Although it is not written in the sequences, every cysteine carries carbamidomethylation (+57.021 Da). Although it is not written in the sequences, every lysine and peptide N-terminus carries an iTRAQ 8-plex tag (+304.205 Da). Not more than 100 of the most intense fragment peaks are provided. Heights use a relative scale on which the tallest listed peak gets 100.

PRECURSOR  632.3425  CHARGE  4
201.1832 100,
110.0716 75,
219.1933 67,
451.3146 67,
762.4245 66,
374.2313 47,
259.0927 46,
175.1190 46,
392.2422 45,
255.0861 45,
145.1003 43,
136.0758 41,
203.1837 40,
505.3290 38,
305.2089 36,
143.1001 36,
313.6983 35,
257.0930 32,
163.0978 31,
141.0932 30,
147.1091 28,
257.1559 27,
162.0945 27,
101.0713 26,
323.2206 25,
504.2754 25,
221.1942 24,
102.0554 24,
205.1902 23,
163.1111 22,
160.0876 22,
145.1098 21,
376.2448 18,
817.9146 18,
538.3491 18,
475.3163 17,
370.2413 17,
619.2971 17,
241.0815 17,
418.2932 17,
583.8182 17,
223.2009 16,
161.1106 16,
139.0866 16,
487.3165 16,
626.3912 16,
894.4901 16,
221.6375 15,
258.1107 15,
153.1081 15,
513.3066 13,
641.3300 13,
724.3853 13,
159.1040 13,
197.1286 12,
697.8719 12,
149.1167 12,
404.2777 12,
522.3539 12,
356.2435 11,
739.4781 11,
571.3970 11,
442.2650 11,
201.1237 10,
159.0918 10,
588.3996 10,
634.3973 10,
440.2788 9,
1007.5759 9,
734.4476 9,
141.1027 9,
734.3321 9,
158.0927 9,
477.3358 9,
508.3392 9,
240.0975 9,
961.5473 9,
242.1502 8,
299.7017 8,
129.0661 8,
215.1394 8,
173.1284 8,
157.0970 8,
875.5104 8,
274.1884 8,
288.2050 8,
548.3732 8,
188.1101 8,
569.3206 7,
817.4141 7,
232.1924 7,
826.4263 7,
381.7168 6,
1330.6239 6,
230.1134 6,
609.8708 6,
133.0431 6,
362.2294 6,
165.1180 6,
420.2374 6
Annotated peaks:
y1+ +R: 175.1190
y2+ +L: 288.2050
y4+ +ES: 504.2754
y5+ +D: 619.2971
y6+ +D: 734.3321
y7++ +K: 583.8182
y8++ +D: 641.3300
y9++ +L: 697.8719
y11++ +QE: 826.4263
b1+ +S: 392.2422
b2+ +I: 505.3290
b4+ +QE: 762.4245
b5+ +I: 875.5104
y1-NH3+: 158.0927
y11-H2O++: 817.4141
y11-NH3++: 817.9146
b2-H2O+: 487.3165
a2+: 477.3358
Q immonium: 101.0713
E immonium: 102.0554
whole tag: 305.2089
Call: SIQEIQELDKDDESLR
Est. probability: 0.99
Mods: only the fixed ones; Molecular formula: C93[13C]14H180N28[15N]2O39; Backbone bonds with an ion: 12 of 15; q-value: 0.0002; Protein match: Rho GDP-dissociation inhibitor 1 (ARHGDIA, P52565); Observed mass: 2525.341 Da; Residues whose order the peaks leave open: Q3-E4, Q6-E7, E13-S14

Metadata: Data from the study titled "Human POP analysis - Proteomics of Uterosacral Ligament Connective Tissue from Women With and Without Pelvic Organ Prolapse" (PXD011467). The sample was taken from Homo sapiens. The sample: material: uterosacral ligament connective tissue. The peptides result from digestion with trypsin. Acquisition was done on Q Exactive.